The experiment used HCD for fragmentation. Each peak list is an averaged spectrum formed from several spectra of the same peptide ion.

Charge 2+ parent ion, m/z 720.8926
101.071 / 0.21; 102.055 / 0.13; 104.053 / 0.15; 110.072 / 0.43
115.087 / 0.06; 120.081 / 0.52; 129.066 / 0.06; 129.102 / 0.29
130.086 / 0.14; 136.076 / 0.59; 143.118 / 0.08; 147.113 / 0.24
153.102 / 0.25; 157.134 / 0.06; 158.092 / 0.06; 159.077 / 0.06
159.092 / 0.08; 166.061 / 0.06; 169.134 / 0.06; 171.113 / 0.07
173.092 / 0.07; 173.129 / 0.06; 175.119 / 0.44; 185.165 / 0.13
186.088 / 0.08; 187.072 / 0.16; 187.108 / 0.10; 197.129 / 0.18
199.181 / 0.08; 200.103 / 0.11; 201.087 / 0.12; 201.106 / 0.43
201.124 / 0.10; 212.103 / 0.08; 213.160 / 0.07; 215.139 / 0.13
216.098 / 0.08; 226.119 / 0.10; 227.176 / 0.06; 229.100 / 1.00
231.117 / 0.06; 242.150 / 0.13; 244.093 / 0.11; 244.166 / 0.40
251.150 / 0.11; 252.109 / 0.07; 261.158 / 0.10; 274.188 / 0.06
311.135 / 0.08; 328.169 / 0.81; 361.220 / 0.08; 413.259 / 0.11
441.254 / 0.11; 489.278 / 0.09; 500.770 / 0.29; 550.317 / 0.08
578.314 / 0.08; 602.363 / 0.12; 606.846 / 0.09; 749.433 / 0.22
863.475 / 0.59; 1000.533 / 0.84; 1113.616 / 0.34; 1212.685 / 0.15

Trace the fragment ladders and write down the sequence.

The 2+ precursor at m/z 720.8926 corresponds to a neutral mass of 1439.771 Da.

From the C-terminus, the y series, with water plus one proton (19.018) as its origin:
y1 175.119: +156.101 = R
y2 274.188: +99.069 = V
y3 361.220: +87.032 = S
y4 489.278: +128.058 = Q
y5 602.363: +113.085 = L/I
y6 749.433: +147.070 = F
y7 863.475: +114.042 = N
y8 1000.533: +137.058 = H
y9 1113.616: +113.083 = L/I
y10 1212.685: +99.069 = V
Gap from the last y ion to MH+: 228.09 = a mass that would fit D + L/I, or E + V, or M + P, or N + N

The b-ion series, read from the N-terminus, with a start of 1.007 (one proton):
b2 229.100: +228.093 = a mass that would fit D + L/I, or E + V, or M + P, or N + N
b3 328.169: +99.069 = V
b4 441.254: +113.085 = L/I
b5 578.314: +137.060 = H

Combined: [gap 228.093]VLHNFLQSVR. These steps give only the mass of each gap. Mass does not tell L from I, so L stands for either.

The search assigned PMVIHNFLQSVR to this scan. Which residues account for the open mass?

- PM: calculated 228.093, observed 228.093
Calculated mass 1439.771 Da; observed 1439.771 Da.

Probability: 99%
Explained peaks: immonium Q 101.071, immonium M 104.053, immonium H 110.072, immonium F 120.081, y1-17 158.092, y1 175.119, int. VI-28 185.165, int. SV 187.108, a2 201.106, int. VI 213.160, int. QS 216.098, b2 229.100, int. MV 231.117, int. LQ 242.150, int. IH 251.150, int. HN 252.109, int. FL 261.158, y2 274.188, b3 328.169, y3 361.220, a4 413.259, b4 441.254, y4 489.278, y8^2 500.770, a5 550.317, b5 578.314, y5 602.363, y10^2 606.846, y6 749.433, y7 863.475, y8 1000.533, y9 1113.616, y10 1212.685